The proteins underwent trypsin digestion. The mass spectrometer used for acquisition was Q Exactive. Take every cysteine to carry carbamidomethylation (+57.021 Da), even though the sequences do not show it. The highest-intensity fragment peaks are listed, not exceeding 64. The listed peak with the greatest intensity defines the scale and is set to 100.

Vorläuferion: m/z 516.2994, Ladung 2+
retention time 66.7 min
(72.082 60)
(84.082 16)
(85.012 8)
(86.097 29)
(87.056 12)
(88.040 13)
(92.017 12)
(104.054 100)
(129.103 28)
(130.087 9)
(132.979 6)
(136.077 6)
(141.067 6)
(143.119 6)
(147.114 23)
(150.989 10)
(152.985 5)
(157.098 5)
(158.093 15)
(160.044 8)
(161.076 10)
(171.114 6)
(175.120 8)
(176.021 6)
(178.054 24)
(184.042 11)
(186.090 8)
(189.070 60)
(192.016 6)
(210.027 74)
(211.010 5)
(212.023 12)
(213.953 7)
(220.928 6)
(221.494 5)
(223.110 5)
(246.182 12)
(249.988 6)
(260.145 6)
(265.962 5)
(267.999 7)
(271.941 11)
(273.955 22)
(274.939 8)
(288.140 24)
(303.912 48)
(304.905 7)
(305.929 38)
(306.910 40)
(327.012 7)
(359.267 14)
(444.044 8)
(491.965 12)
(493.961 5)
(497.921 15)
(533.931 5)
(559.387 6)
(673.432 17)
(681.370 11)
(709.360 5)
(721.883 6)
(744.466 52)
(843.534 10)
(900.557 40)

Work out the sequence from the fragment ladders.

The 2+ precursor at m/z 516.2994 corresponds to a neutral mass of 1030.584 Da.

y series (read from the C-terminus; start 19.018, water plus a proton):
y1 147.114: +128.096 = K
y2 246.182: +99.068 = V
y3 359.267: +113.085 = L/I
y5 559.387: +200.120 = tentatively L/I + S, or T + V, order unknown
y6 673.432: +114.045 = N
y7 744.466: +71.034 = A
y8 843.534: +99.068 = V
y9 900.557: +57.023 = G
Remainder from the last y ion to MH+: 131.03 = M

b ladder, starting at 1.007 for a proton, read from the N-terminus:
b2 189.070: +188.063 = tentatively G + M, or S + T, order unknown
b3 288.140: +99.070 = V

These steps get as far as MGVAN{200.120}LVK, leaving the gaps open. Leu and Ile weigh the same, so both are written L.

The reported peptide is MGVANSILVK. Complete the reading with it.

Gap 200.120 -> SI (200.116)
The whole peptide comes to 1030.585 Da, against 1030.584 measured.

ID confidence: 0.90
Competing matches: MGVANSLLVK (0.10)
Peak identities for the first candidate:
- 147.11: y1
- 246.18: y2
- 359.27: y3
- 559.39: y5
- 673.43: y6
- 744.47: y7
- 843.53: y8
- 900.56: y9
- 189.07: b2
- 288.14: b3
- 129.10: y1-H2O
- 130.09: y1-NH3
- 161.08: a2
- 260.15: a3
- 143.12: VA-CO internal
- 157.10: GV internal
- 158.09: AN-CO internal
- 171.11: VA internal
- 186.09: AN internal
- 72.08: Imm-V
- 84.08: Imm-K-NH3
- 86.10: Imm-L/I
- 87.06: Imm-N
- 104.05: Imm-M